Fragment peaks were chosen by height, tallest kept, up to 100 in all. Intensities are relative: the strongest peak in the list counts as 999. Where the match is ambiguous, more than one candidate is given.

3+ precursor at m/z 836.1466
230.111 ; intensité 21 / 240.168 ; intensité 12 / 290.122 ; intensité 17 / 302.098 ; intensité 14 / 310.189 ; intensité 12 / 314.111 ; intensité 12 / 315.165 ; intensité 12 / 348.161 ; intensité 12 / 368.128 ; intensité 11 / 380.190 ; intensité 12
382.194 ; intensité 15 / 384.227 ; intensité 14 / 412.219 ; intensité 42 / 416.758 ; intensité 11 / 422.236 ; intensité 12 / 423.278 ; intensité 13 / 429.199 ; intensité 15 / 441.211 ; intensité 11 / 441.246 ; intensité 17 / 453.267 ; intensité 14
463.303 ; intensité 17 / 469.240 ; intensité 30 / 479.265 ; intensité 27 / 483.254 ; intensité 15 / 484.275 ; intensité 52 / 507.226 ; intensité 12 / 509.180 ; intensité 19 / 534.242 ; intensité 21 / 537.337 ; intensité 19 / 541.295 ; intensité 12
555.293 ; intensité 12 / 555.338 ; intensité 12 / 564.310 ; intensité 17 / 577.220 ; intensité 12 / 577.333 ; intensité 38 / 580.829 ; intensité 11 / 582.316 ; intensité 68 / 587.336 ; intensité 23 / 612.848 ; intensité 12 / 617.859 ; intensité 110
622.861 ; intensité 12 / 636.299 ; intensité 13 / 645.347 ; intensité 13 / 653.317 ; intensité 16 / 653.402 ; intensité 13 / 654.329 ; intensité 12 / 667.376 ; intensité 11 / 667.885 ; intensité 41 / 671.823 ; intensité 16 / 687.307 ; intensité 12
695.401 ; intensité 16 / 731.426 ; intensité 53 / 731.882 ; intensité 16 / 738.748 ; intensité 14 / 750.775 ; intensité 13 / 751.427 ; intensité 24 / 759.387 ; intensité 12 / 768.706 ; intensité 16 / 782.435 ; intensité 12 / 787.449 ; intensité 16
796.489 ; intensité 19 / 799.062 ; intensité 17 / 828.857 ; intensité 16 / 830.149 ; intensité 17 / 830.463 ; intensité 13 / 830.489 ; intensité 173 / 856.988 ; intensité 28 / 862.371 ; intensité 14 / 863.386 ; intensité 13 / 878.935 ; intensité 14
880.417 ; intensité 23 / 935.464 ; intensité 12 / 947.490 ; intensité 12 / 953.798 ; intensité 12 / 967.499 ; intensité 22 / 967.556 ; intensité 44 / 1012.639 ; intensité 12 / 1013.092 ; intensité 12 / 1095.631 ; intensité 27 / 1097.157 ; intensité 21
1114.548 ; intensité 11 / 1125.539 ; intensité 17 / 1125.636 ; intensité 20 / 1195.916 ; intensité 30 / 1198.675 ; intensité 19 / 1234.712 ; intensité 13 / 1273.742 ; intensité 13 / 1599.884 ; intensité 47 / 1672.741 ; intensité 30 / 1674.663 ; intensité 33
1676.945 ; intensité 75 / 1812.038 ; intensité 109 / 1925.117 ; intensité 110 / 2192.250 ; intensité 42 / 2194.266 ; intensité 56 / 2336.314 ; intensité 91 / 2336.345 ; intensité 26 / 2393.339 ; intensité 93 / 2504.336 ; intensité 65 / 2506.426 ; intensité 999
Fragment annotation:
830.49  y8
967.56  y9
484.28  y9²⁺
1234.71  y12
617.86  y12²⁺
1599.88  y15
856.99  y16²⁺
1812.04  y17
1925.12  y18
2192.25  y21
2336.31  y23
2393.34  y24
315.17  b4
412.22  b5
483.25  b6
582.32  b7
695.40  b8
587.34  b12²⁺
1676.95  b17
564.31  b7-H2O
1013.09  b21-H2O²⁺
830.15  parent-H2O³⁺
830.46  parent-NH3³⁺
2506.43  parent
380.19  int IHE
463.30  int IVIH
Assignment: IGSGPAVIVIHEVPGLHPGVLAFAR
Confidence: 99%
Other possibilities: none
Share of listed intensity explained: 62%
Backbone bonds with an ion: 13 of 24
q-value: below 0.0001
Source protein: Esterase lipase family protein (CCNA_00037, A0A0H3C2K6)
Protein positions: 27-51
Precursor neutral mass: 2505.418 Da

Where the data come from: Taxon: Caulobacter vibrioides NA1000. Sample conditions: strain: NA1000; material: whole cells. The sample was digested using trypsin. Spectra were acquired on timsTOF Pro.